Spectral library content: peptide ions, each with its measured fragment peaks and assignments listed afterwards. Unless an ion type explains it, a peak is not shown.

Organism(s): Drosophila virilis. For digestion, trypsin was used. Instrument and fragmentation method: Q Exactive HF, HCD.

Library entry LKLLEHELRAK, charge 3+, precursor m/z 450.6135
mz:110.072 int:14 (immonium H)
mz:129.102 int:100 (y1-H2O)
mz:147.113 int:3 (y1)
mz:199.180 int:13 (int. LL-CO)
mz:218.148 int:1 (y2)
mz:225.160 int:3 (b2-NH3)
mz:227.175 int:6 (int. LL)
mz:242.186 int:5 (b2)
mz:267.109 int:3 (int. EH)
mz:337.258 int:2 (b3-H2O)
mz:355.270 int:3 (b3)
mz:374.251 int:1 (y3)
mz:377.222 int:18 (y6++)
mz:412.919 int:1 (y10+++)
mz:432.738 int:9 (y7-H2O++)
mz:441.744 int:8 (y7++)
mz:487.336 int:12 (y4)
mz:498.285 int:16 (y8++)
mz:545.822 int:3 (y9-H2O++)
mz:546.319 int:4 (y9-NH3++)
mz:554.827 int:51 (y9++)
mz:609.869 int:1 (y10-H2O++)
mz:610.365 int:5 (y10-NH3++)
mz:616.378 int:14 (y5)
mz:618.875 int:24 (y10++)
mz:753.438 int:13 (y6)
mz:864.471 int:3 (y7-H2O)
mz:882.481 int:14 (y7)
mz:995.562 int:5 (y8)
Est. probability: 99%

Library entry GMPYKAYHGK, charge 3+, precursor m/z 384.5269
mz:84.081 int:16 (immonium K-NH3)
mz:129.103 int:64 (y1-H2O)
mz:136.076 int:20 (immonium Y)
mz:161.074 int:100 (a2)
mz:204.135 int:18 (y2)
mz:321.838 int:42 (y8+++)
mz:341.193 int:20 (y3)
mz:352.197 int:14 (y6++)
mz:482.258 int:53 (y8++)
mz:500.261 int:18 (int. KAYH)
mz:575.295 int:58 (y5)
mz:703.383 int:63 (y6)
mz:866.450 int:17 (y7)
Est. probability: 99%